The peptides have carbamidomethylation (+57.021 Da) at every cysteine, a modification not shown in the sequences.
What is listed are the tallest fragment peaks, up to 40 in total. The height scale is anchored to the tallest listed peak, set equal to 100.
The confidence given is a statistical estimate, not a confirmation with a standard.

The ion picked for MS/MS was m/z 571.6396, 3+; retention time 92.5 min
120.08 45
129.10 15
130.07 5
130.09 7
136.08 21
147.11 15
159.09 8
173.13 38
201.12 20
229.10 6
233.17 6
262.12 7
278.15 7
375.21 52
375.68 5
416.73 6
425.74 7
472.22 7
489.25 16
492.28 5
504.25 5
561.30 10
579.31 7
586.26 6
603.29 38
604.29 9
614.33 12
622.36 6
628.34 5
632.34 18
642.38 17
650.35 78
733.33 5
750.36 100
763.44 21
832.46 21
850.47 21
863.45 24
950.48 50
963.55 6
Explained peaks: 120.08 imm F | 129.10 y1-H2O | 130.09 y1-NH3 | 136.08 imm Y | 147.11 y1 | 173.13 int(SL-CO) | 201.12 int(SL) | 229.10 int(PM) | 262.12 int(FN) | 278.15 y2 | 375.21 y3 | 375.68 y6++ | 416.73 b8-H2O++ | 425.74 b8++ | 472.22 y4-NH3 | 489.25 y4 | 492.28 b4 | 561.30 b5-H2O | 579.31 b5 | 603.29 y5 | 622.36 a6 | 632.34 b6-H2O | 650.35 b6 | 733.33 y6-NH3 | 750.36 y6 | 763.44 b7 | 832.46 b8-H2O | 850.47 b8 | 863.45 y7 | 950.48 y8 | 963.55 b9
Suggested sequence: KSLYSAISLFNNPMK
Match probability: 99%
Other candidates: none in contention
Modifications: none; Monoisotopic mass: 1711.8967 Da; Cleavages seen: 11 of 14; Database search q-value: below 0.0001; Source protein: Asporin (Aspn, Q99MQ4); Position in protein: 334-348

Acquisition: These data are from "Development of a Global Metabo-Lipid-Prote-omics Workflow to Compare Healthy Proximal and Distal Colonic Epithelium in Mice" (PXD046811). Sample origin: Mus musculus. Sample details: genotype: wild type; health: healthy. The digesting enzyme was trypsin. The spectra come from Q Exactive HF-X, and fragmentation was by HCD.